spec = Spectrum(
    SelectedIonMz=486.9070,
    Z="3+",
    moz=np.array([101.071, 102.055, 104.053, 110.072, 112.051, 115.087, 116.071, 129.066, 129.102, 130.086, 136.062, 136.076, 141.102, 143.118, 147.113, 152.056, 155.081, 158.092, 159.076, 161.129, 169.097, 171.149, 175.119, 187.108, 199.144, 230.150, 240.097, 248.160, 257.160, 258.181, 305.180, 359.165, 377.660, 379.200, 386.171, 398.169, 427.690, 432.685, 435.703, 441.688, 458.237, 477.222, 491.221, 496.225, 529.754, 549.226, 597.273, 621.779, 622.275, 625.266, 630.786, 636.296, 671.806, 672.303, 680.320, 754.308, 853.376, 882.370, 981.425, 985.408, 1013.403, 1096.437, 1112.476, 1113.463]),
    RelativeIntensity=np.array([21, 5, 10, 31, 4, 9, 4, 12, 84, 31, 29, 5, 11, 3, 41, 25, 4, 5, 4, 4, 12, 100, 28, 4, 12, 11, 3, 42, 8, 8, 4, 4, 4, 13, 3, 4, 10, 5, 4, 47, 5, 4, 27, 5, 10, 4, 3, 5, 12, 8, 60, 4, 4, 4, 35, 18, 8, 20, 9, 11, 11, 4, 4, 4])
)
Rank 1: VVSDRHEEQMTK
Conf.: firm, 99%
Molecular formula: C59H99N19O22S
Theoretical neutral mass: 1457.6933 Da
Mass error: +4.0 ppm
Share of listed intensity explained: 61%
Bond coverage: 7 of 11
Observed mass: 1457.699 Da
Residues the ladder does not order: S3-D4, R5-E7, E8-Q9
Ion assignments:
imm(Q)	101.071
imm(E)	102.055
imm(M)	104.053
imm(H)	110.072
y2-NH3^2	116.071
y1-H2O	129.102
y1-NH3	130.086
y1	147.113
internal VS-H2O	169.097
a2	171.149
internal VS	187.108
b2	199.144
y2-H2O	230.150
y2	248.160
a3	258.181
internal SDR	359.165
y3	379.200
internal VSDR	458.237
internal SDRH	496.225
y8^2	529.754
b10-H2O^2	597.273
y10-H2O^2	621.779
y10-NH3^2	622.275
y10^2	630.786
y5	636.296
y11-NH3^2	671.806
y11-NH3^2 M+1	672.303
y11^2	680.320

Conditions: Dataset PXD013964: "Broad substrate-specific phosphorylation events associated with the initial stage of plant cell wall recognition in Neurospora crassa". Material from Neurospora crassa was analysed. The sample: strain: FGSC 2489; genotype: wild type; medium: Vogel's salts, pre-grown on 2% sucrose; treatment: glucomannodextrins; dose: 2 mM; time: 2 minute. The protease here was trypsin. The instrument was Q Exactive.